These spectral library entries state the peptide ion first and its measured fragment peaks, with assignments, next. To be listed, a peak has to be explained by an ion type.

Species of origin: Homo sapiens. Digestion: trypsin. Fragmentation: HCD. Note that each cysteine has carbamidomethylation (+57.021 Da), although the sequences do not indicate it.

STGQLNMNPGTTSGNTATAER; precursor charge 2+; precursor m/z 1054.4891
175.1193 56 y_1
189.0876 54 b_2
374.1682 63 b_4
476.2454 42 y_4
487.2509 52 b_5
584.2670 121 b_6-NH3
631.8043 40 y_13^2
714.3231 43 b_7-H2O
715.3093 45 b_7-NH3
732.3346 56 b_7
819.3912 33 y_8
829.3575 63 b_8-NH3
846.3739 42 b_8
906.4293 116 y_9
1007.4761 166 y_10
1108.5176 55 y_11
1165.5399 45 y_12
1244.5846 31 y_13-H2O
1262.5977 999 y_13
1376.6477 263 y_14
1507.6847 59 y_15
1621.7260 67 y_16
How sure: very strong, 99%

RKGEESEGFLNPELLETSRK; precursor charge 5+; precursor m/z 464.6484
199.1076 151 int(PE-CO)
217.0821 85 int(ES)
227.1021 322 int(PE)
340.1867 181 int(PEL)
358.2040 359 y_9^3
390.2466 83 y_3
423.7567 98 y_7^2
428.2026 83 b_8-H2O^2
437.2074 328 b_8^2
471.2691 70 b_4
479.2771 121 y_8-H2O^2
488.2801 71 y_8^2
491.2945 231 y_4
501.7354 152 b_9-H2O^2
510.7406 530 b_9^2
536.8033 999 y_9^2
567.2827 131 b_10^2
593.8252 155 y_10^2
600.3118 130 b_5
620.3356 332 y_5
733.4192 290 y_6
846.5051 305 y_7
873.4080 258 b_8
975.5486 143 y_8
1020.4750 181 b_9
How sure: very strong, 99%

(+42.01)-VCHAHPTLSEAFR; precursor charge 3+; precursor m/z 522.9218
110.0708 472 imm(H)
114.0909 808 a_1
120.0804 272 imm(F)
171.1125 205 int(PT-CO)
175.1186 492 y_1
181.0968 134 int(PT-H2O)
181.1079 164 int(HA-CO)
199.1073 179 int(PT)
209.1028 395 int(HA)
235.1181 126 int(HP)
274.1208 131 a_2
298.0960 275 int(CH)
346.1612 128 int(HAH)
369.1329 255 int(CHA)
393.2238 291 y_3
439.1746 223 b_3
460.7436 148 y_8^2
492.2006 152 b_4-H2O
510.2116 320 b_4
520.2675 129 y_9-H2O^2
609.2974 682 y_5
619.2746 143 a_5
647.2698 163 b_5
713.3362 140 y_12^2
722.3813 703 y_6
823.4286 559 y_7
902.4711 151 y_8-H2O
920.4813 999 y_8
1057.5399 197 y_9
How sure: very strong, 99%

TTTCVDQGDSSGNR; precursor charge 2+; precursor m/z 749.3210
175.1205 115 y_1
185.0921 159 b_2-H2O
203.1032 189 b_2
286.1406 607 b_3-H2O
346.1849 154 y_3
520.2497 771 y_5
635.2758 217 y_6
692.2995 999 y_7
820.3582 603 y_8
1034.4526 490 y_10
How sure: very strong, 99%

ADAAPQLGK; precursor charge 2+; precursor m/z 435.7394
115.0875 68 int(AA-CO)
129.1031 45 y_1-H2O
143.0822 30 int(AA)
147.1138 18 y_1
159.0772 172 a_2
187.0723 382 b_2
204.1352 48 y_2
226.1197 146 int(PQ)
230.1147 51 a_3
240.0987 35 b_3-H2O
258.1098 470 b_3
271.6698 122 y_5^2
301.1514 40 a_4
311.1364 17 b_4-H2O
317.2203 182 y_3
329.1473 40 b_4
339.2042 109 int(PQL)
396.2251 36 int(PQLG)
428.2508 37 y_4-NH3
445.2780 18 y_4
542.3326 999 y_5
613.3708 216 y_6
684.4078 387 y_7
799.4314 105 y_8
How sure: very strong, 99%